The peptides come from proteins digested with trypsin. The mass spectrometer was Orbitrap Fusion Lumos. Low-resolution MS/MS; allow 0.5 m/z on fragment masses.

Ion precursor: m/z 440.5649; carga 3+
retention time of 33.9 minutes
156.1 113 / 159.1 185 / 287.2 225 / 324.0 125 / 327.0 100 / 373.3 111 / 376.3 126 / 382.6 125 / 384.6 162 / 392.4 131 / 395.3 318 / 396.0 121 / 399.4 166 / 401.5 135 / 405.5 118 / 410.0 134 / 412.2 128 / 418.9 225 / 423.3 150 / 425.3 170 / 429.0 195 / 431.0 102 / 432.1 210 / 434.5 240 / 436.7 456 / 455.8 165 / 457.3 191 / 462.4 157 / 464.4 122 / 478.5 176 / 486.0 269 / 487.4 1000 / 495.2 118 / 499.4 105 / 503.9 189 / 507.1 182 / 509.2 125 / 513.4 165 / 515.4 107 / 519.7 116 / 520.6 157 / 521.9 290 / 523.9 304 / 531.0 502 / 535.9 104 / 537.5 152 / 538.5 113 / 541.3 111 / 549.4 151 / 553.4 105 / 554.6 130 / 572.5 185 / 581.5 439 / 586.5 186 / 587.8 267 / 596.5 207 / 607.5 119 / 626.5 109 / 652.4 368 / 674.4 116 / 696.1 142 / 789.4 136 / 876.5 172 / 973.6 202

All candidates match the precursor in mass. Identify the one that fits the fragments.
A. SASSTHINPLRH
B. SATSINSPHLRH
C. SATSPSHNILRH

Candidate C. Matched b and y ions: 8 for A, 9 for B and 13 for C.

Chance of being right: 99%
Interpreted peaks: 156.1 -> y1; 159.1 -> b2; 395.3 -> y6²⁺; 425.3 -> y3; 487.4 -> y8²⁺; 531.0 -> y9²⁺; 581.5 -> y10²⁺; 652.4 -> y5; 789.4 -> y6; 876.5 -> y7; 973.6 -> y8